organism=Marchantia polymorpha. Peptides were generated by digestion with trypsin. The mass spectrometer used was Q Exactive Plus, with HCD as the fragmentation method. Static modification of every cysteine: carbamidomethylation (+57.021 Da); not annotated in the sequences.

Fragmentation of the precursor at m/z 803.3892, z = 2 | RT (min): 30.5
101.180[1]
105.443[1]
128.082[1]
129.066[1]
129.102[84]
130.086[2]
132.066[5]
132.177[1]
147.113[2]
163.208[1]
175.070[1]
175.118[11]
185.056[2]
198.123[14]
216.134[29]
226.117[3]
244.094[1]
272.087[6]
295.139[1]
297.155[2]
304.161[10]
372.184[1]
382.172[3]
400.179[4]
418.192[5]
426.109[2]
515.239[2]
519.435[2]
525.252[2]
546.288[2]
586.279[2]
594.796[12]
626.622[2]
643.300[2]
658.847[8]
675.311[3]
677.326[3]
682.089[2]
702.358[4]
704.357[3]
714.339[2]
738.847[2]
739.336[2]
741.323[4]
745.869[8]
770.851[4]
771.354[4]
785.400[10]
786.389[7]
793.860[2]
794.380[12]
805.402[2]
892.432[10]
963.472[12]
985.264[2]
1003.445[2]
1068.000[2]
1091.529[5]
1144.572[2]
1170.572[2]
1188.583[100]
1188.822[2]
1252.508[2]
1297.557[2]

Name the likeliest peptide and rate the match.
{"DSSKPQASTSALEER": "confident"}

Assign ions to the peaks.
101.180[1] n/a
105.443[1] n/a
128.082[1] n/a
129.066[1] n/a
129.102[84] n/a
130.086[2] n/a
132.066[5] n/a
132.177[1] n/a
147.113[2] n/a
163.208[1] n/a
175.070[1] a2
175.118[11] y1
185.056[2] b2-H2O
198.123[14] internal PQ-CO
216.134[29] internal SK
226.117[3] internal PQ
244.094[1] n/a
272.087[6] b3-H2O
295.139[1] n/a
297.155[2] internal PQA
304.161[10] y2
372.184[1] n/a
382.172[3] n/a
400.179[4] b4-H2O
418.192[5] b4
426.109[2] n/a
515.239[2] b5
519.435[2] n/a
525.252[2] n/a
546.288[2] y4
586.279[2] y11-NH3++
594.796[12] y11++
626.622[2] n/a
643.300[2] b6
658.847[8] y12++
675.311[3] n/a
677.326[3] n/a
682.089[2] n/a
702.358[4] y13++
704.357[3] y6
714.339[2] b7
738.847[2] n/a
739.336[2] n/a
741.323[4] n/a
745.869[8] y14++
770.851[4] n/a
771.354[4] n/a
785.400[10] n/a
786.389[7] n/a
793.860[2] n/a
794.380[12] precursor-H2O++
805.402[2] y7
892.432[10] y8
963.472[12] y9
985.264[2] n/a
1003.445[2] n/a
1068.000[2] n/a
1091.529[5] y10
1144.572[2] n/a
1170.572[2] y11-H2O
1188.583[100] y11
1188.822[2] n/a
1252.508[2] n/a
1297.557[2] n/a

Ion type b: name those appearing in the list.
b4, b5, b6 and b7.

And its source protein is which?
SART-1 family protein DOT2 (AXG93_4776s1070, A0A176VUA6), residues 279 to 293.

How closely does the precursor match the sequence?
theoretical_mz=803.3894; error=-0.2 ppm.

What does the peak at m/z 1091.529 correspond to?
The peak at m/z 1091.529 comes from y10, that is, the last 10 residues (QASTSALEER), charge 1+.